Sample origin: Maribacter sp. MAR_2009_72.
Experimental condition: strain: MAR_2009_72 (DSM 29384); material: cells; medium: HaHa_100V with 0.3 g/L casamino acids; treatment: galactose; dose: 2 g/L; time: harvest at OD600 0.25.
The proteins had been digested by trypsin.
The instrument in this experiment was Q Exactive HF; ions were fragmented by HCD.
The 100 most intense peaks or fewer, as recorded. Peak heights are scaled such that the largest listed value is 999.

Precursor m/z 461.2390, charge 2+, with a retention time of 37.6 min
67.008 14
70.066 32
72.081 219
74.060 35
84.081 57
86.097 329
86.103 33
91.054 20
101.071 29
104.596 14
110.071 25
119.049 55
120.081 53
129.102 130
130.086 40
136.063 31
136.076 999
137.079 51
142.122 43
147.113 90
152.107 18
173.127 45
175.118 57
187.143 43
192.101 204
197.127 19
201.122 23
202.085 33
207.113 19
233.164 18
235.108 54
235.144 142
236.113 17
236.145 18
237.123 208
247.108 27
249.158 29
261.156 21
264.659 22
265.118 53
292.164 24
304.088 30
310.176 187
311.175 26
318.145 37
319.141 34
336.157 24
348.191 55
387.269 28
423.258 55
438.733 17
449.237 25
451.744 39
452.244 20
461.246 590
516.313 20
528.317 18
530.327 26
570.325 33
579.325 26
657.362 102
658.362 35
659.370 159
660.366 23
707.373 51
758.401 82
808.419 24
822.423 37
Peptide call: YTSFIYK - 0.99
PTMs: none
Molecular formula: C46H64N8O12
Theoretical neutral mass: 920.4644 Da
Error: -1.0 ppm
Matched intensity: 54%
Backbone bonds with an ion: 6 of 6
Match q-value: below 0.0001
Fragment matches:
y1+: 147.113
y2+: 310.176
y3+: 423.258
y4+: 570.325
y5+: 657.362
y6+: 758.401
b2+: 265.118
y1-H2O+: 129.102
y1-NH3+: 130.086
y2-H2O+: 292.164
b2-H2O+: 247.108
a2+: 237.123
internal-SF-CO: 207.113
internal-SF: 235.108
internal-TSF-H2O: 318.145
internal-TSF: 336.157
internal-SFI: 348.191
internal-TSFI: 449.237
immonium T: 74.060
immonium K-NH3: 84.081
immonium L/I: 86.097
immonium F: 120.081
immonium Y: 136.076
immonium Y M+1: 137.079
internal-SF M+1: 236.113
y5+ M+1: 658.362